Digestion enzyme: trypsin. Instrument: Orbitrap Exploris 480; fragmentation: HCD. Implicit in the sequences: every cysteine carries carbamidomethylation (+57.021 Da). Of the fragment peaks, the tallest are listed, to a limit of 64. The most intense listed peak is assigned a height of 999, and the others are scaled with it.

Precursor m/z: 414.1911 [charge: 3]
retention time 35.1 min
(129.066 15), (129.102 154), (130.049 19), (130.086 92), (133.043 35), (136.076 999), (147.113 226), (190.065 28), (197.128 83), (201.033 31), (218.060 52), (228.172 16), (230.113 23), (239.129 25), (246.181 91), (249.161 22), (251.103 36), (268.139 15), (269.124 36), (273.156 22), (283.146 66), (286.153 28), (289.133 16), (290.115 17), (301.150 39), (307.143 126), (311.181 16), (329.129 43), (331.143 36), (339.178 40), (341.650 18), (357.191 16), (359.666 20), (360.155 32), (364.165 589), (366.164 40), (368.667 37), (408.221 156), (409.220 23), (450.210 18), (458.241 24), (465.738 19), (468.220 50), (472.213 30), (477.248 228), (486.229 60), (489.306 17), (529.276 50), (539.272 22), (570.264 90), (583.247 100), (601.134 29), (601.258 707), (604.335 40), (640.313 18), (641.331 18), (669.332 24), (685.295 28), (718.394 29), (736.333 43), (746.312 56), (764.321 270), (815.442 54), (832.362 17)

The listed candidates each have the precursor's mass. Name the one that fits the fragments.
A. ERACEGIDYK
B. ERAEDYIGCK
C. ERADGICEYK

Best fit: B
Matching the b and y ions to the spectrum gives 3 for A, 11 for B and 4 for C.

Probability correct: 99%
Explained peaks:
147.113	y1 +K
307.143	y2 +C
364.165	y3 +G
477.248	y4 +I
239.129	y4++
640.313	y5 +Y
286.153	b2 +ER
357.191	b3 +A
486.229	b4 +E
601.258	b5 +D
764.321	b6 +Y
129.102	y1-H2O
130.086	y1-NH3
289.133	y2-H2O
290.115	y2-NH3
268.139	b2-H2O
269.124	b2-NH3
339.178	b3-H2O
468.220	b4-H2O
583.247	b5-H2O
746.312	b6-H2O
190.065	internal GC-CO
218.060	internal GC
331.143	internal IGC
472.213	internal RAED
133.043	imm C(cam)
136.076	imm Y